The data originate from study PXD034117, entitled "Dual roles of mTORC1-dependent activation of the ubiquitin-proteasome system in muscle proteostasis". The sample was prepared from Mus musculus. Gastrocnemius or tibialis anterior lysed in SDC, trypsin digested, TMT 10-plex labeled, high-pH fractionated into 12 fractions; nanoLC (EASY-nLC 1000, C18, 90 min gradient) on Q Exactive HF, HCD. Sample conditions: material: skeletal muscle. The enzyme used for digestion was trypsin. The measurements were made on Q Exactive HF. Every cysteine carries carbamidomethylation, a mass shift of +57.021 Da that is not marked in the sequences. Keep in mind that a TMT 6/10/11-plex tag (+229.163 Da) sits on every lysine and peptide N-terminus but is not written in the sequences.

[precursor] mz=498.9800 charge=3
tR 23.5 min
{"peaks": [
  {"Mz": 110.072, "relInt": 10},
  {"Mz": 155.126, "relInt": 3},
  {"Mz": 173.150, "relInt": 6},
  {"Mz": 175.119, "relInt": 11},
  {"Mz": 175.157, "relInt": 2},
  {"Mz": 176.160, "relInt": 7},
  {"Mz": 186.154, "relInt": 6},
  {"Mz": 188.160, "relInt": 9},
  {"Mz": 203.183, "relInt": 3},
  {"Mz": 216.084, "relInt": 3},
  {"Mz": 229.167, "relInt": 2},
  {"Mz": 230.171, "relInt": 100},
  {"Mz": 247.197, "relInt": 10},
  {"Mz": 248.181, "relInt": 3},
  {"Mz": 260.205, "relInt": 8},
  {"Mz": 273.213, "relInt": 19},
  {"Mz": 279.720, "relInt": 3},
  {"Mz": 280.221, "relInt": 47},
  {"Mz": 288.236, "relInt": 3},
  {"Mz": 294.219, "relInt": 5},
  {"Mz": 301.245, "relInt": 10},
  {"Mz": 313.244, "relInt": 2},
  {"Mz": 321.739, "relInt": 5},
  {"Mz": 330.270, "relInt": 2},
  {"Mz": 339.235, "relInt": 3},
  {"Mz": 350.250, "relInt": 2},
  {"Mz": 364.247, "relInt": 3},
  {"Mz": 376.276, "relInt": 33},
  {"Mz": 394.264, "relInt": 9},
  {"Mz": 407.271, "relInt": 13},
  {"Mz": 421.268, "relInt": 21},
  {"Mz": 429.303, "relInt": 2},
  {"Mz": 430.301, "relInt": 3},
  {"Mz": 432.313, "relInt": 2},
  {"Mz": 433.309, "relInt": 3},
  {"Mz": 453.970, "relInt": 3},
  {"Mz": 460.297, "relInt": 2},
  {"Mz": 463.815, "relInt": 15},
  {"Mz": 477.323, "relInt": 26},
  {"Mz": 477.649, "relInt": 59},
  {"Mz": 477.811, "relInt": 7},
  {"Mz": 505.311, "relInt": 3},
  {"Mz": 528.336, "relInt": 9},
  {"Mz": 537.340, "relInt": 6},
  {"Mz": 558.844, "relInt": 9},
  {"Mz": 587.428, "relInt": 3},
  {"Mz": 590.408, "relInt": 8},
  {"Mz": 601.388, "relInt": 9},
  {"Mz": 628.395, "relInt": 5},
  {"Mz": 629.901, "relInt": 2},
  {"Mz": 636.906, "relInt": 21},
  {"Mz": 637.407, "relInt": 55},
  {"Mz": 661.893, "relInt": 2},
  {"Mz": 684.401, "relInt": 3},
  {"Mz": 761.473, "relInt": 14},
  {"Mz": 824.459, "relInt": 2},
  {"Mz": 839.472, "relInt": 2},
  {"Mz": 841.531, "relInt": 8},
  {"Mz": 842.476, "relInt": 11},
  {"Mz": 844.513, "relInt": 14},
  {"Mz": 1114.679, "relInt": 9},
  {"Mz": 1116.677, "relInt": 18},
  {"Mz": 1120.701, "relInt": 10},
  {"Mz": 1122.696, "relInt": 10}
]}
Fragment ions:
m/z 376.276: y1 +K
m/z 477.323: y2 +T
m/z 590.408: y3 +I
m/z 761.473: y5 +GN
m/z 587.428: b1 +K
m/z 294.219: b1²⁺
m/z 460.297: y2-NH3
m/z 844.513: y6-CH4SO
m/z 841.531: b4-CH4SO
m/z 477.649: parent-CH4SO³⁺
m/z 230.171: whole tag
Match: KM(ox)GNITK (high)
PTMs: oxidation on M2
Chemical formula: C57[13C]12H122N13[15N]3O17S
Explained intensity: 38%
Bond coverage: 5 of 6
Precursor neutral mass: 1493.918 Da
Order not fixed by the main ion series: G3-N4